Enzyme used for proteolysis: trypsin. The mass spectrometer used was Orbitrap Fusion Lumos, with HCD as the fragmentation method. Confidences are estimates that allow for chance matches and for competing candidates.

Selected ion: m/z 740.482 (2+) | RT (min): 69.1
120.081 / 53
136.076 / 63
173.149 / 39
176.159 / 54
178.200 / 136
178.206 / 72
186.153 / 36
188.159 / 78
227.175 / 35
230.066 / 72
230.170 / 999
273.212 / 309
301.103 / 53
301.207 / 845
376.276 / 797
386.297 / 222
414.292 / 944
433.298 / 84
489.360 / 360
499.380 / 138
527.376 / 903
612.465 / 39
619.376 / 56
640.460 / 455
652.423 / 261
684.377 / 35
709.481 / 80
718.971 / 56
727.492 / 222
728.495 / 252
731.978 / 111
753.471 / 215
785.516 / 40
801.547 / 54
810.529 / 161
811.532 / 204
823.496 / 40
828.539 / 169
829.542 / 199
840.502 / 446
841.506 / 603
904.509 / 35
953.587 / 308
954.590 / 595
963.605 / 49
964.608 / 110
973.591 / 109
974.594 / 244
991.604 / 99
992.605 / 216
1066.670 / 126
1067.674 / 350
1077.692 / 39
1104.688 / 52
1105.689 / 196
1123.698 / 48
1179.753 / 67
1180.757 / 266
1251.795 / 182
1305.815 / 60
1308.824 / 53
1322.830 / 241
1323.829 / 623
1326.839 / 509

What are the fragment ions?
y(1) +K[TMT6plex]	376.28
y(2) +I	489.36
y(3) +Y	652.42
y(4) +T	753.47
y(5) +S	840.50
y(6) +L	953.59
y(7) +L	1066.67
y(8) +L	1179.75
b(1) +[TMT6plex]-A	301.21
b(2) +L	414.29
b(3) +L	527.38
b(4) +L	640.46
b(5) +S	727.49
b(6) +T	828.54
b(7) +Y	991.60
b(8) +I	1104.69
b(5)-H2O	709.48
b(6)-H2O	810.53
b(7)-H2O	973.59
a(1)	273.21
a(2)	386.30
a(3)	499.38
a(4)	612.47
a(7)	963.61
internal-LL	227.18
imm(Y)	136.08
tag ion	230.17

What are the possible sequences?
[TMT6plex]-ALLLSTYIK[TMT6plex]
Confidence: 0.99

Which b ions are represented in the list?
b1, b2, b3, b4, b5, b6, b7 and b8.